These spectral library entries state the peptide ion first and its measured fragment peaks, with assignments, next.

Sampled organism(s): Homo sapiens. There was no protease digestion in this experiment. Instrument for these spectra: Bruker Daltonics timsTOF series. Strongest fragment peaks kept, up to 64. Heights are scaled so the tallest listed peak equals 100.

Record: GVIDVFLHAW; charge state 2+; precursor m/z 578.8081
209.100  4 [internal-HA]
229.105  3
251.142  6
270.179  3 [b3]
272.117  2
322.175  6
362.165  9 [internal-DVF]
377.164  6
380.202  3
385.205  15 [b4]
398.214  22 [internal-FLH]
413.189  56 [y3]
424.192  4
441.261  5
447.255  7
465.779  2
469.270  19
475.252  7 [internal-IDVF]
487.249  4
491.234  4
497.279  8 [internal-VFLH]
500.765  4 [y8^2]
508.256  2 [y4-18]
518.250  3
526.267  28 [y4]
532.264  3
532.633  3
540.329  6
567.284  3
568.319  14
584.315  24
585.310  7
588.340  4
612.307  46
638.316  3
644.022  3
652.366  2
655.342  8
673.338  58 [y5]
680.378  3
683.345  49
687.308  3
697.398  8
725.396  23
754.394  3
768.436  5
772.402  50 [y6]
796.422  21
839.430  5
841.426  3
869.426  10 [y7-18]
871.204  3
883.997  4
887.432  100 [y7]
953.500  2
970.533  3
982.512  6 [y8-18]
1000.524  43 [y8]
1010.498  4
1040.641  2
1104.160  3
1121.672  2
1129.581  2
1903.947  4
How sure: 99%

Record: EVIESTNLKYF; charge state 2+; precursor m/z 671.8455
229.115  7 [b2]
303.125  5 [internal-STN]
324.188  10 [b3-18]
329.147  14 [y2]
342.198  7 [b3]
388.214  7
405.224  5
416.210  10 [internal-STNL]
432.172  5 [internal-ESTN]
440.248  5
453.232  7 [b4-18]
457.240  31 [y3]
471.237  12 [b4]
502.253  5
517.260  9
527.258  18
544.302  7
545.254  20
570.321  9 [y4]
587.298  8
593.316  4
621.976  4
623.297  9
639.331  6
641.308  9 [b6-18]
656.328  8
658.335  11
684.363  29 [y5]
689.356  7
691.353  5
707.364  18
737.340  9
743.390  7
750.358  4
751.368  18
755.359  12 [b7-18]
769.397  4
771.374  8
773.365  11 [b7]
785.414  15 [y6]
786.414  35
818.399  14
829.343  4
832.429  5
836.411  26
856.427  11
868.435  24 [b8-18]
872.446  89 [y7]
886.444  20 [b8]
921.479  6
949.490  17
966.460  4
983.473  12 [y8-18]
1001.486  100 [y8]
1081.494  6
1114.566  84 [y9]
1159.595  6 [b10-18]
1177.607  5 [b10]
1239.650  17
1259.663  6
1324.693  9
1342.645  29
1417.738  7
1906.964  7
How sure: 99%

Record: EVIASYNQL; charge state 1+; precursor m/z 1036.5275
243.106  29 [internal-NQ]
254.145  11
304.123  13
334.137  40
342.198  13 [b3]
357.171  10
362.141  11
374.197  18 [y3]
395.216  16 [b4-18]
406.169  16 [internal-YNQ]
413.234  41 [b4]
417.191  16
431.166  10
435.189  17
453.214  11
461.203  23
472.272  12 [a5]
476.200  14
482.258  34 [b5-18]
493.198  14 [internal-SYNQ]
500.269  29 [b5]
503.221  28
522.227  12
532.239  19
537.264  18 [y4]
546.231  34
549.248  13
561.253  15
564.240  31
574.278  22
590.284  17
607.276  16 [y5-17]
617.323  24
619.296  12
624.290  50 [y5]
628.358  10
633.286  11
635.332  10
643.274  10
645.320  49 [b6-18]
647.249  12
649.316  13
660.288  26
677.299  91 [y6-18]
679.319  11
685.337  19
695.317  100 [y6]
703.343  17
716.345  14
742.341  11
759.353  19 [b7-18]
775.316  11
777.371  56 [b7]
791.395  20 [y7-17]
795.412  15
806.372  13
808.412  47 [y7]
870.387  14
887.415  14 [b8-18]
888.420  36 [b8-17]
905.435  69 [b8]
1001.493  15
1018.515  18 [parent-18]
1019.509  44 [parent-17]
How sure: 99%